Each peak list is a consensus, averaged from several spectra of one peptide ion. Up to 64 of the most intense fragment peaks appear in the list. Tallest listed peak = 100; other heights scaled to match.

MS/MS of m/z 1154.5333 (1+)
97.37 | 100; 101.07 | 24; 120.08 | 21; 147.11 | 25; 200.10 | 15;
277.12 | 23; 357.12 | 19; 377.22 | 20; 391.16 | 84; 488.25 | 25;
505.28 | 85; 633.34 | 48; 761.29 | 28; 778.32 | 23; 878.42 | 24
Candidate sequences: {"FENMGAQMVK": 0.99}
Formula: C49H79N13O15S2; Intensity explained: 75%; From protein: Chaperonin GroEL (groEL, P0A6F5); Stretches of unproven order: F1-E2, G5-A6, M8-V9
Assignments:
101.07	imm Q
120.08	imm F
147.11	y1
200.10	internal-AQ
277.12	b2
377.22	y3
391.16	b3
505.28	y4
633.34	y6
761.29	b7-NH3
778.32	b7
878.42	y8

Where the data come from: The sample is from Escherichia coli. Fragmented by HCD.